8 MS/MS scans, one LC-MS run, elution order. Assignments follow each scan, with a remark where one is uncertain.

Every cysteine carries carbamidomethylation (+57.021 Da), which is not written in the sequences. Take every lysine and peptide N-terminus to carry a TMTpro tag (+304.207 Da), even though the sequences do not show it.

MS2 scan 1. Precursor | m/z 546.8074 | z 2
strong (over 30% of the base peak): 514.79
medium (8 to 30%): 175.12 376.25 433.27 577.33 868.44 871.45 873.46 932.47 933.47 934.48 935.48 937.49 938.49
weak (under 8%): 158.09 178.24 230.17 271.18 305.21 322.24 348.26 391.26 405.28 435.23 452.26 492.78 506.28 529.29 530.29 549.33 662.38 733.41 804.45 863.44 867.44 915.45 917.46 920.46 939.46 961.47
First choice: GSGAVGAGGR
Confidence: 90%
Matched intensity: 11%
Cleavages seen: 4 of 9
Source protein: Isoform 3 of Fas-binding factor 1 (FBF1, Q8TES7-3)
Order taken from the database: G1-A4, V5-G6
Ions assigned: 175.12 [y1+], 577.33 [b4+], 158.09 [y1-NH3+], 305.21 [whole tag], 733.41 [b6+], 804.45 [b7+], 549.33 [a4+]

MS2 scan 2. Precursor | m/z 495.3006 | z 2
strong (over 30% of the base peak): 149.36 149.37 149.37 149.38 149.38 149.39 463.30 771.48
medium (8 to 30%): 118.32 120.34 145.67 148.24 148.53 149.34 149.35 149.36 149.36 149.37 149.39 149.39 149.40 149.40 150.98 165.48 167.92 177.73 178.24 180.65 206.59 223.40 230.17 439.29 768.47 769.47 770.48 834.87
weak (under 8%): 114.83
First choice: unknown

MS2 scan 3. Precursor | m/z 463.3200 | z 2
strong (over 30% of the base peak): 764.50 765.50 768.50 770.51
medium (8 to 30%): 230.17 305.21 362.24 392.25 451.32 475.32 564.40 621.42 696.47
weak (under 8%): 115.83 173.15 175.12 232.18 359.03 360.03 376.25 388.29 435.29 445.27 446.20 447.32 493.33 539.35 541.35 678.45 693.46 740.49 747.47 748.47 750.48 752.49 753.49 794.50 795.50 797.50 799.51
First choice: unidentified

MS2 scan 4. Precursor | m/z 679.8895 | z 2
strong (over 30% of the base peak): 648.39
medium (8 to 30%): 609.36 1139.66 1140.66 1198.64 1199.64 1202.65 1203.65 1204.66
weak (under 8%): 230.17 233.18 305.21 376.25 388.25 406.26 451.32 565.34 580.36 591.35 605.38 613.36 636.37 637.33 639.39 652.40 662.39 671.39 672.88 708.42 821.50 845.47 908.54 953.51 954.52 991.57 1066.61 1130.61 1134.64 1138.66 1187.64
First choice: no peptide assigned

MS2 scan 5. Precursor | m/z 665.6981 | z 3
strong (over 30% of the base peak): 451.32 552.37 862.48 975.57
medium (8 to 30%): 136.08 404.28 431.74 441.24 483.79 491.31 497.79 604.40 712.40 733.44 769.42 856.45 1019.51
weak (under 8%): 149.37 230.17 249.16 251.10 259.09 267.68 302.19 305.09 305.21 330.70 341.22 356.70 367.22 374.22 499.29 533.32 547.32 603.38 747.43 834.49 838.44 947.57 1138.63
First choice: not identified
Several fragments fit a peptide of similar m/z: VSLEEIYSGCTK/3 at m/z 665.36, with 451.32 [y1+], 491.31 [b2+], 552.37 [y2+], 604.40 [b3+], 712.40 [y3+], 733.44 [b4+], 769.42 [y4+], 856.45 [y5+], 862.48 [b5+], 975.57 [b6+], 1019.51 [y6+], 1138.63 [b7+]

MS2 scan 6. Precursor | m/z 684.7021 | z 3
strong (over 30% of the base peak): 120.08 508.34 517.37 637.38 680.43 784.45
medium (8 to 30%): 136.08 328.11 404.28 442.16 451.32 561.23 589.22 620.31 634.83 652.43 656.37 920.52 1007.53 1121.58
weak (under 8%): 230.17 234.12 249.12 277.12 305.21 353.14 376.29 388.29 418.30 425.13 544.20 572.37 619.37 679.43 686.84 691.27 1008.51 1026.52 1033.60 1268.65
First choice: no peptide assigned

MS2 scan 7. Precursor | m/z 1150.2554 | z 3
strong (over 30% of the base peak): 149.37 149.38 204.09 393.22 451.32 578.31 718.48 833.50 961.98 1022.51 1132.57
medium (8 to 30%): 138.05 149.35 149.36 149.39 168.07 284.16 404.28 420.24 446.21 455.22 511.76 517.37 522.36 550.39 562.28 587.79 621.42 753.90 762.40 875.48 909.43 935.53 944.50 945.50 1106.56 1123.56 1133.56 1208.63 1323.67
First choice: unknown

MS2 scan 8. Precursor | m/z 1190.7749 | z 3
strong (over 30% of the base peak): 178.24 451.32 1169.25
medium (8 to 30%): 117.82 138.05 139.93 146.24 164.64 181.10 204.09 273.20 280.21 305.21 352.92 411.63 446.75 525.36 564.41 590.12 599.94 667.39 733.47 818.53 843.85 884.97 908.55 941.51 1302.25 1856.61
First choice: no reliable match

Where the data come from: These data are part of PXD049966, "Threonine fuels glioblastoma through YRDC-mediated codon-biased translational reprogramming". Sample source (organism): Homo sapiens. The study asks how threonine and the tRNA t6A-modifying enzyme YRDC support elevated translation in glioblastoma stem cells. Proteomes of patient-derived glioblastoma stem cells grown in control or threonine-altered medium were compared using multiplexed TMTpro labelling. Conditions of this sample: strain: GSC456; material: glioblastoma stem cells; health: glioblastoma; fraction: 04. Protease used: trypsin. MS2 spectra: HCD, acquired on Orbitrap Fusion Lumos.